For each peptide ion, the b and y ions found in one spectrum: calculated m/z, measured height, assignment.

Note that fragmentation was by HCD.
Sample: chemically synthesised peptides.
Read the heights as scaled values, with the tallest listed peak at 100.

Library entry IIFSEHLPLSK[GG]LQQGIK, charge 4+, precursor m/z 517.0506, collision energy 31
147.113 35 y1+
227.175 62 b2+
260.197 6 y2+
317.218 25 y3+
343.713 6 y6++
364.192 7 b6++
409.247 4 y10+++
445.277 30 y4+
464.782 20 y7++
508.298 34 y8++
564.653 11 y14+++
564.840 5 y9++
573.336 66 y5+
590.318 4 b5+
613.367 81 y10++
613.676 54 y15+++
651.370 18 y16+++
669.909 16 y11++
686.420 100 y6+
727.377 26 b6+
738.438 18 y12++
802.960 12 y13++
840.461 5 b7+
846.476 57 y14++
920.010 32 y15++
937.514 7 b8+
1015.589 31 y8+
1128.674 4 y9+
1225.726 31 y10+

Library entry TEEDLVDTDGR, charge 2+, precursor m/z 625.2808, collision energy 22
231.098 83 b2+
232.140 10 y2+
347.167 8 y3+
360.140 25 b3+
448.215 18 y4+
475.167 25 b4+
510.236 12 y9++
563.242 100 y5+
574.757 2 y10++
588.251 43 b5+
662.310 100 y6+
687.320 30 b6+
775.394 25 y7+
802.346 5 b7+
890.421 40 y8+
1019.464 95 y9+

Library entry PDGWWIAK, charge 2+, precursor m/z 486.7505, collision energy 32
147.113 60 y1+
213.087 51 b2+
218.150 83 y2+
259.160 2 y4++
270.108 21 b3+
331.234 42 y3+
456.188 24 b4+
517.313 36 y4+
642.267 37 b5+
703.393 9 y5+
755.351 8 b6+
760.414 66 y6+
826.388 3 b7+
875.441 100 y7+

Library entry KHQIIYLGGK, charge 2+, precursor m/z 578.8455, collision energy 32
147.113 19 y1+
204.134 14 y2+
261.156 33 y3+
266.161 14 b2+
374.240 15 y4+
392.229 1 b6++
394.220 7 b3+
507.304 4 b4+
514.798 100 y9++
537.303 19 y5+
620.388 4 b5+
650.387 17 y6+
763.471 26 y7+
783.451 5 b6+
891.530 42 y8+
953.557 2 b8+
1028.589 15 y9+

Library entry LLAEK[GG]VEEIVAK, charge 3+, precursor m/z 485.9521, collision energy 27
147.113 11 y1+
218.150 30 y2+
227.175 48 b2+
298.213 5 b3+
317.218 17 y3+
335.200 3 b5++
427.255 4 b4+
430.302 15 y4+
515.301 37 y8++
559.345 27 y5+
579.822 13 y9++
615.340 100 y10++
655.372 4 b11++
669.393 6 b5+
671.882 41 y11++
688.388 65 y6+
768.461 3 b6+
787.456 44 y7+
1026.547 4 b8+
1029.594 13 y8+
1158.636 3 y9+